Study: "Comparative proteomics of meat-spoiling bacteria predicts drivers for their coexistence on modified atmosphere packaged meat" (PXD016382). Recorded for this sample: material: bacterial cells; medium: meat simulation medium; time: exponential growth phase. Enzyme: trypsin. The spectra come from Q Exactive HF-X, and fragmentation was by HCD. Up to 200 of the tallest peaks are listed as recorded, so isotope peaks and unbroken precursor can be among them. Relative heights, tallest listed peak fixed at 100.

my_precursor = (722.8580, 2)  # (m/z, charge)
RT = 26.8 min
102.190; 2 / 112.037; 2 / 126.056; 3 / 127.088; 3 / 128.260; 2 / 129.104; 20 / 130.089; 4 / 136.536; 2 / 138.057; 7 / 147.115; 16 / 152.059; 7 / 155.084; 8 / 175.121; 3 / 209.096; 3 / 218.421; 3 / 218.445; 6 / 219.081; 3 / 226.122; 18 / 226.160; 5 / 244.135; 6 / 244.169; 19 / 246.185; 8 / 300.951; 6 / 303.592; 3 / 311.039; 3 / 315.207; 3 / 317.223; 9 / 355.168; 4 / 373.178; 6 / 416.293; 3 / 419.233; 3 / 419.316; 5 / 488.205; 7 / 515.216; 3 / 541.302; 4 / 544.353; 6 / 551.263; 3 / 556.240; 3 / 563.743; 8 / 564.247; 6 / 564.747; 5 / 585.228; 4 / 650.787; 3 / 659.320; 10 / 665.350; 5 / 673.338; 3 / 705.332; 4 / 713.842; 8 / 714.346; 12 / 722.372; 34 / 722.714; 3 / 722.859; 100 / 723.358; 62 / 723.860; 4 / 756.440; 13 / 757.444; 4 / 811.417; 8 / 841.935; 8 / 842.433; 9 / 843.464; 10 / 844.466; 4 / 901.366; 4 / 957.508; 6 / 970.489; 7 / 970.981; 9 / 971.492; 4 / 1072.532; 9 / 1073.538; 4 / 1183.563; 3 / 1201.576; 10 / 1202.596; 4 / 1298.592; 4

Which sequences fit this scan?
DKEDNSPDQVAVK
Confidence: 99%
Alternative assignments: none

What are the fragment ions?
y1 at 147.115, y2 at 246.185, y3 at 317.223, y4 at 416.293, y5 at 544.353, y7 at 756.440, y8 at 843.464, y9 at 957.508, y10 at 1072.532, y11 at 1201.576, y12(2+) at 665.350, b2 at 244.135, b3 at 373.178, b4 at 488.205, b8 at 901.366, b9(2+) at 515.216, b12 at 1298.592, y1-H2O at 129.104, y1-NH3 at 130.089, y11-H2O at 1183.563, b2-H2O at 226.122, b3-H2O at 355.168, b5-NH3 at 585.228, b10-NH3(2+) at 556.240, precursor-H2O(2+) at 713.842, precursor-NH3(2+) at 714.346, precursor(2+) at 722.859, precursor(2+) isotope at 723.358, precursor(2+) 2nd isotope at 723.860, y7 isotope at 757.444, y8 isotope at 844.466, y10 isotope at 1073.538